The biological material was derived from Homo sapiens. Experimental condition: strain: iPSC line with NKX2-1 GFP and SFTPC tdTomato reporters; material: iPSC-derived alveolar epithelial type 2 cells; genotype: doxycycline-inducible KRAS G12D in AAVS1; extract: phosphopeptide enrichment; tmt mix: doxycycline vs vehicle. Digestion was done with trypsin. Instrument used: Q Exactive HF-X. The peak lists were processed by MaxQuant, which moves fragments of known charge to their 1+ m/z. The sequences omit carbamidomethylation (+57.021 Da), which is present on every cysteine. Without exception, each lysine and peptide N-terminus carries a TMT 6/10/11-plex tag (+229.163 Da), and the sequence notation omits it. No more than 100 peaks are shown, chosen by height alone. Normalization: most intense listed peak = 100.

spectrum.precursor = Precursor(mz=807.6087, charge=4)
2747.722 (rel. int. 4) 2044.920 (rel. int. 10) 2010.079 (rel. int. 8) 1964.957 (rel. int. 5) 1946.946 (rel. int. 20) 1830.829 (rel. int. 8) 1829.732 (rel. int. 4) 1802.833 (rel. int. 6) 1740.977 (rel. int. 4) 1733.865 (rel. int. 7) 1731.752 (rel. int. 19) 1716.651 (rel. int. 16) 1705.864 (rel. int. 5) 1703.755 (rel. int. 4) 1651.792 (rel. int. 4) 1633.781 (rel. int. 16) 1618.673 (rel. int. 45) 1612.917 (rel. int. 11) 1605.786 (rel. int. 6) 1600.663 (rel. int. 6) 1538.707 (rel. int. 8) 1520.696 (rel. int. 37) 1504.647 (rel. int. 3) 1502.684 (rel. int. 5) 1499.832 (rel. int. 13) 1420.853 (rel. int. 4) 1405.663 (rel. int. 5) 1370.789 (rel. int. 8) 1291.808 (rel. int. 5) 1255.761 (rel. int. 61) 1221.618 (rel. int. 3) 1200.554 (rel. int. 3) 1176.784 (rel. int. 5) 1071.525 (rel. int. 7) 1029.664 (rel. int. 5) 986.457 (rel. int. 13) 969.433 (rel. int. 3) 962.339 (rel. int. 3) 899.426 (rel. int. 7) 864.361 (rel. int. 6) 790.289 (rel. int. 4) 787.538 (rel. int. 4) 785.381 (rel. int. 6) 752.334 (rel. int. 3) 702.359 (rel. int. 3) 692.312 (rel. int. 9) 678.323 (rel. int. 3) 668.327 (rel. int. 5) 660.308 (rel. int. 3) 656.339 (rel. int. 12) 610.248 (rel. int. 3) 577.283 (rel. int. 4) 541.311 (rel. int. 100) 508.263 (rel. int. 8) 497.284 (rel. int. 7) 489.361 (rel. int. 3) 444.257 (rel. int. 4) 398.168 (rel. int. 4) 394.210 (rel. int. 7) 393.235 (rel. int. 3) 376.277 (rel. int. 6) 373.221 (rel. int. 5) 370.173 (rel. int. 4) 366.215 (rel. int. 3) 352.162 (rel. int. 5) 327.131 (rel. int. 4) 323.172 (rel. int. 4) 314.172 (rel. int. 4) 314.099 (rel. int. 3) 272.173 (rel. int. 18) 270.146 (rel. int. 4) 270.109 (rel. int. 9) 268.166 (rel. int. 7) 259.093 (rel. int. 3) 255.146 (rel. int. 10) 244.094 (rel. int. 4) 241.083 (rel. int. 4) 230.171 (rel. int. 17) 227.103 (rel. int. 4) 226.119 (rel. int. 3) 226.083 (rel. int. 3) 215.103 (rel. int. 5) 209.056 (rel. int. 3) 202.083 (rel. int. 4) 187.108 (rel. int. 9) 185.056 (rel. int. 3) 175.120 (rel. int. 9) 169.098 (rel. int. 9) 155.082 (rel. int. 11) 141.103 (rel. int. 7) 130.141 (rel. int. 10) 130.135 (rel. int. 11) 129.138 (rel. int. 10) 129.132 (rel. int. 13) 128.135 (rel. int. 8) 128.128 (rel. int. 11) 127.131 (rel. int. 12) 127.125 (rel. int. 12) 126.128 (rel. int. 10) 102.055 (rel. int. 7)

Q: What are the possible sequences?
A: YDS(ph)DGDKS(ph)DDLVVDVSNEDPATPR (0.99)

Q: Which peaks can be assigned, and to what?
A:
  541.311 y5
  1618.673 b10-H3PO4
  1731.752 b11-H3PO4
  272.173 y2
  230.171 cleaved tag
  1716.651 b10
  986.457 y9
  129.132 tag reporter
  656.339 y6
  127.131 tag reporter
  127.125 tag reporter
  128.128 tag reporter
  130.135 tag reporter
  2044.920 b14-H3PO4
  130.141 tag reporter
  129.138 tag reporter
  126.128 tag reporter
  255.146 y2-NH3
  175.120 y1
  692.312 b4-H3PO4
  169.098 internal-PA
  187.108 internal-VS
  508.263 b2
  1830.829 b12-H3PO4
  128.135 tag reporter
  899.426 y8
  102.055 Imm-E
  141.103 internal-PA-CO
  864.361 b6-H3PO4
  785.381 y7
  215.103 internal-VD
  373.221 y3
  244.094 internal-NE
  202.083 internal-SN
  577.283 b3-H3PO4
  790.289 b4
  1829.732 b11
  444.257 y4
  270.146 internal-PAT
  314.172 internal-VVD
  660.308 b7²⁺
  1200.554 y11
  962.339 b6
  393.235 b1
  1221.618 b7-H3PO4
  969.433 y9-NH3
  226.083 internal-NE-H2O

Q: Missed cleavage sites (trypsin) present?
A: Missed cleavage count: 1; located after K7.

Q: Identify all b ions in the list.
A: b1, b2, b4, b6, b7, b10 and b11.

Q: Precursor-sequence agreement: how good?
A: The calculated m/z comes out at 807.6072, for an error of +1.8 ppm.

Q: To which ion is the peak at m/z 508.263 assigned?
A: The peak at m/z 508.263 is assigned to b2, which represents the first 2 residues (YD), charge 1+.